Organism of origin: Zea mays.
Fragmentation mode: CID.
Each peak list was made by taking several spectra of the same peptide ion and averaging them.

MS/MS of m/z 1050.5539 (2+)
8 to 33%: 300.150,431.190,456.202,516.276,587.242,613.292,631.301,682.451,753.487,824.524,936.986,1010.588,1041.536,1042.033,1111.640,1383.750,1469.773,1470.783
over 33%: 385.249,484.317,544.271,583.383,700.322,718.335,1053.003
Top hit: VEAMLSSPSSTGEAAVVVPLR (99%)
Chemical formula: C90H154N24O31S
Theoretical neutral mass: 2099.0933 Da
Bond coverage: 13 of 20
Stretches of unproven order: V1-A3, P8-S10, G12-E13, P19-R21
Ions assigned: 300.150 [b3], 385.249 [y3], 431.190 [b4], 484.317 [y4], 516.276 [a5], 544.271 [b5], 583.383 [y5], 613.292 [b6-H2O], 631.301 [b6], 682.451 [y6], 700.322 [b7-H2O], 718.335 [b7], 753.487 [y7], 824.524 [y8], 1010.588 [y10], 1041.536 [parent-H2O²⁺], 1042.033 [parent-NH3²⁺], 1111.640 [y11], 1469.773 [y15], 1470.783 [y15 13C]